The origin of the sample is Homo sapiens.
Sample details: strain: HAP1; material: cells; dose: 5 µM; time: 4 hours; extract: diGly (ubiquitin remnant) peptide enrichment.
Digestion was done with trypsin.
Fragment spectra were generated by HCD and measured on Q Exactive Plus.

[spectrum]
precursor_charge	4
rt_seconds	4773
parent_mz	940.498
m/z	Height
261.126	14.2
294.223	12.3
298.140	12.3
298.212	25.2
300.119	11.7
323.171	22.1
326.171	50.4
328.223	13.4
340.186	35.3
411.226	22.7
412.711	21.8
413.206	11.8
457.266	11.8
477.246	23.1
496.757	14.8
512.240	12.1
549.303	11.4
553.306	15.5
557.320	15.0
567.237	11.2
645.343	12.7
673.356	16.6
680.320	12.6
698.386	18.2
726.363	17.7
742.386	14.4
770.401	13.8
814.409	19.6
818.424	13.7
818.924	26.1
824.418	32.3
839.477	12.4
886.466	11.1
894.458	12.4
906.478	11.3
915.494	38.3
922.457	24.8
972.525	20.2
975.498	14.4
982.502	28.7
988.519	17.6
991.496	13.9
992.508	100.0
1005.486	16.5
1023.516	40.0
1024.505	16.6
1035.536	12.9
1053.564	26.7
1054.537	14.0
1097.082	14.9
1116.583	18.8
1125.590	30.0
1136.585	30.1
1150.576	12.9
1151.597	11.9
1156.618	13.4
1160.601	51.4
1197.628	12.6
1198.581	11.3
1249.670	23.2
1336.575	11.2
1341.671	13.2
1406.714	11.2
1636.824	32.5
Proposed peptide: TLLEGPDPAELLLM(ox)GSYLGK(+8)PGPPQPAPAPEGQDLR(+10) [highly likely]
Modifications: oxidation on M14, a heavy SILAC label on K20 and a heavy SILAC label on R36; Chemical formula: C155[13C]12H266N36[15N]6O53S; Monoisotopic mass: 3757.9356 Da; Cleavages seen: 17 of 35; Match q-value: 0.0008; Protein match: Nuclear envelope pore membrane protein POM 121C (POM121C, A8CG34); Residues the ladder does not order: T1-L3, G5-D7, P8-A9, L13-M14, Y17-L18, G19-K20, G22-Q25, P26-A27, P28-A29, P30-D34, L35-R36
Marked peaks:
992.508	y9
1160.601	y11
1023.516	b10
915.494	y18²⁺
1636.824	y16
824.418	y7
1136.585	b11
1125.590	y22²⁺
1053.564	y20²⁺
818.924	y16²⁺
298.212	y2
1249.670	b12
477.246	internal PGPPQ
411.226	internal PAEL
323.171	internal PPQ
412.711	y7²⁺
1116.583	y22-H2O²⁺
726.363	b7
1005.486	b10-H2O
1097.082	y21²⁺
496.757	y9²⁺
261.126	internal LM(ox)
770.401	y15²⁺
328.223	b3
894.458	b9
298.140	internal PAE
457.266	b4
906.478	y18-H2O²⁺